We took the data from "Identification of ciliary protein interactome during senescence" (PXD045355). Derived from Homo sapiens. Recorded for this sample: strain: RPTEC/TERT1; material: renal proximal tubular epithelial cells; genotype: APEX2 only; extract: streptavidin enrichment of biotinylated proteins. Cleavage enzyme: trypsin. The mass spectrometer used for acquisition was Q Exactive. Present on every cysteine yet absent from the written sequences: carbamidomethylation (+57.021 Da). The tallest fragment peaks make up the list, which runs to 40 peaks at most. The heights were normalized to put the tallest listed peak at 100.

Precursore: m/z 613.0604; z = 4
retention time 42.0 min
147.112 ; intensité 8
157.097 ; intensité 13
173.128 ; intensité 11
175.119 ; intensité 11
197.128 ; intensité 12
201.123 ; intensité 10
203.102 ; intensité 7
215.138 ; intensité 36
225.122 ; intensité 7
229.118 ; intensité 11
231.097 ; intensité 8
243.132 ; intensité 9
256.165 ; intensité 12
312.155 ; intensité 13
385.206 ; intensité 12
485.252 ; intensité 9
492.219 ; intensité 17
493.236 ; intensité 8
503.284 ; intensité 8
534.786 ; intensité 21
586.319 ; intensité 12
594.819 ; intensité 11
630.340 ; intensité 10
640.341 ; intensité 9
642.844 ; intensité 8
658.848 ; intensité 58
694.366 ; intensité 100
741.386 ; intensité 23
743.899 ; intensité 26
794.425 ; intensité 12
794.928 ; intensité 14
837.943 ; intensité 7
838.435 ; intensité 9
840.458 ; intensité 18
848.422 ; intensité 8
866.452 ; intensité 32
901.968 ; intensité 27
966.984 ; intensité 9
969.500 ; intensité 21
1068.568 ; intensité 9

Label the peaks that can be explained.
175.12 = y1 +R; 594.82 = y10++; 630.34 = y11++ +A; 658.85 = y12++ +G; 694.37 = y13++ +A; 743.90 = y14++ +V; 794.43 = y15++ +T; 837.94 = y16++ +S; 866.45 = y17++ +G; 901.97 = y18++ +A; 243.13 = b2 +EL; 225.12 = b2-H2O; 312.16 = b3-H2O; 215.14 = a2; 173.13 = internal-LS-CO; 201.12 = internal-LS; 203.10 = internal-TE-CO; 231.10 = internal-TE; 794.93 = y15++ 13C

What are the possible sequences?
1. ELSSTEAGSTVAGAALRPSHHSQR: 99%
Probably mixed in: GVVEVTHDLQK [z=2] - 147.11 = y1; 157.10 = b2; 256.17 = b3; 385.21 = b4; 503.28 = y4; 640.34 = y5; 741.39 = y6; 840.46 = y7; 969.50 = y8; 1068.57 = y9